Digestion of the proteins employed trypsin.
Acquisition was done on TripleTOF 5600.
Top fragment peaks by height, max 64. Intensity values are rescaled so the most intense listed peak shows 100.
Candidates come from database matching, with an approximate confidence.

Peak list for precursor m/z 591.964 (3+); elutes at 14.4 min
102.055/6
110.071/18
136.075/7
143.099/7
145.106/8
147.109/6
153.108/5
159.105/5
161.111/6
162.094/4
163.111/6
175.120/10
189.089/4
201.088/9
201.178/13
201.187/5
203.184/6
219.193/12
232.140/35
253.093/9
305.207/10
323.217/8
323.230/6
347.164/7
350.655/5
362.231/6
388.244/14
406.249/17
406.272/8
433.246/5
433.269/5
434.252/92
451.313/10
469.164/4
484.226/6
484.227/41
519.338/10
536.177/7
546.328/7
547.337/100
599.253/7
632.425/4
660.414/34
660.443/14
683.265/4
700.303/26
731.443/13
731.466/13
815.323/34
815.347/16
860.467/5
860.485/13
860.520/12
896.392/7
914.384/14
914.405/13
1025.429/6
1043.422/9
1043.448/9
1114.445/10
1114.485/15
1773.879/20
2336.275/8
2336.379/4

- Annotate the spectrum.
  175.120	y1 +R
232.140	y2 +G
347.164	y3 +D
484.226	y4 +H
599.253	y5 +D
700.303	y6 +T
350.655	y6 2+
815.323	y7 +D
914.405	y8 +V
1043.448	y9 +E
1114.485	y10 +A
434.252	b1 +(+304.21)-E
547.337	b2 +I
660.414	b3 +I
731.466	b4 +A
860.520	b5 +E
683.265	y6-NH3
896.392	y8-H2O
1025.429	y9-H2O
519.338	a2
632.425	a3
201.088	int AE
253.093	int DH
102.055	imm E
110.071	imm H

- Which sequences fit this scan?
  (+304.21)-EIIAEVDTDHDGR
Certainty: 99%

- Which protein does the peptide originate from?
  non-specific serine/threonine protein kinase (Ahy_A05g024677, A0A445D743), residues 485 to 497 (not unique: other genes encoding it, 1).